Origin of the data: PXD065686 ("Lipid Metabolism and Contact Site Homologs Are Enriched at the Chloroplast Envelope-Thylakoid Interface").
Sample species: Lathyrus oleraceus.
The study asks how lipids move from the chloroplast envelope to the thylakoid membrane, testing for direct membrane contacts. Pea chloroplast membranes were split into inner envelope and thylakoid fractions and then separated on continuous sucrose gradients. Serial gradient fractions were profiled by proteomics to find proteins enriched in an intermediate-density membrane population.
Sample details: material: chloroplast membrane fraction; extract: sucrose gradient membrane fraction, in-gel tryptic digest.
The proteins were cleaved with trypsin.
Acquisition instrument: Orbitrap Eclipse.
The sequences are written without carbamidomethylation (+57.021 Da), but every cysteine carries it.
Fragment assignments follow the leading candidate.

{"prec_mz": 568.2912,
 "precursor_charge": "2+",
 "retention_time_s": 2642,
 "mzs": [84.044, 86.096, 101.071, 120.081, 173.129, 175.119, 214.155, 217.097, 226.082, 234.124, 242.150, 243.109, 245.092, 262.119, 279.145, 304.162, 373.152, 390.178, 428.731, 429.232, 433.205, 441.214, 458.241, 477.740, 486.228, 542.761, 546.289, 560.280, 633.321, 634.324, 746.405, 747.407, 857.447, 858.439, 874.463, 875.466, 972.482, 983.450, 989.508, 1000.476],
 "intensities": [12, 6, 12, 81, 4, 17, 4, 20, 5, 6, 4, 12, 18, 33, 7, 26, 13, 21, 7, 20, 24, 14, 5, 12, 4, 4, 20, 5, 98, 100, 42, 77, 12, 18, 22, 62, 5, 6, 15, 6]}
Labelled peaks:
y(1)+ 175.12
y(2)+ 304.16
y(3)+ 433.21
y(4)+ 546.29
y(5)+ 633.32
y(6)+ 746.41
y(7)+ 874.46
b(2)+ 262.12
b(3)+ 390.18
y(7)-H2O++ 428.73
b(2)-NH3+ 245.09
b(3)-NH3+ 373.15
a(2)+ 234.12
int QL-CO 214.16
int QL 242.15
int NQ 243.11
Imm-E-H2O 84.04
Imm-L/I 86.10
Imm-Q 101.07
Imm-F 120.08
Hits:
#1 FNQLSIEER 99%
PTMs: none | Chemical formula: C49H78N14O17 | Theoretical neutral mass: 1134.5669 Da | Precursor mass error: +0.8 ppm | Bond coverage: 7 of 8 | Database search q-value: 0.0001 | From protein: Myelin-associated oligodendrocyte basic protein (KIW84_030383, A0A9D5ATV1) | Location: 272-280 | Taxon: Pisum sativum | Precursor neutral mass: 1134.568 Da